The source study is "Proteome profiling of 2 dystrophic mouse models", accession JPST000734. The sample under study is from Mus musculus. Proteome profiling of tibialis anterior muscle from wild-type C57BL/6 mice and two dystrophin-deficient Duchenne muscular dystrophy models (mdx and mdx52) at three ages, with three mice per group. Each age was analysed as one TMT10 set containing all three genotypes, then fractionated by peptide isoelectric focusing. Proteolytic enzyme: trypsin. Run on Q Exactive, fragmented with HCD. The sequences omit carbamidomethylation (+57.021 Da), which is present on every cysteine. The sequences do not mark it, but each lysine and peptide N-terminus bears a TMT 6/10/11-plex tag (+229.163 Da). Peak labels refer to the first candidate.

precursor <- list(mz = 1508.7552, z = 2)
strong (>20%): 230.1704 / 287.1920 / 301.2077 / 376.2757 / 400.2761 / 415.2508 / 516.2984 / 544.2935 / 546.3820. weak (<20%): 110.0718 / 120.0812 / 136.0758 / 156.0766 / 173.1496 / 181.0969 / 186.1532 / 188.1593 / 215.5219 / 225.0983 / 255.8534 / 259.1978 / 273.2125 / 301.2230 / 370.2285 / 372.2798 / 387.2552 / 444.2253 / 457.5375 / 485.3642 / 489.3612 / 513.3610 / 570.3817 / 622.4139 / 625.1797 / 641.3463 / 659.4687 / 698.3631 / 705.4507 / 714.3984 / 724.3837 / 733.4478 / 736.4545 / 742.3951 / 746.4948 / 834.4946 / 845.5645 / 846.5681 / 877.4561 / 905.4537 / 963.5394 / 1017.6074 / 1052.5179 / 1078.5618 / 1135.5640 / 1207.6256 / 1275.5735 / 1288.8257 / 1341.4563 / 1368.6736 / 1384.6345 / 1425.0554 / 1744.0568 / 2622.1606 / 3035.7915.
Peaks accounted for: 120.0812 = immonium F, 136.0758 = immonium Y, 230.1704 = cleaved tag, 273.2125 = a1, 301.2077 = b1, 376.2757 = y1, 387.2552 = a2, 415.2508 = b2, 489.3612 = y2, 516.2984 = a3, 544.2935 = b3, 546.3820 = y3, 641.3463 = b4, 659.4687 = y4, 714.3984 = a5, 724.3837 = b5-H2O, 742.3951 = b5, 746.4948 = y5, 845.5645 = y6, 905.4537 = b6, 1017.6074 = y8, 1052.5179 = b7, 1135.5640 = b8-H2O
Peptide call: ANEPTYFTVDCSEAGQGDVSIGIK
Estimated confidence: 0.99
Error: +1.9 ppm; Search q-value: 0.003; Protein match: Filamin-C (Flnc, Q8VHX6); Residues: 782-805; Species: Mus musculus; Precursor neutral mass: 3015.496 Da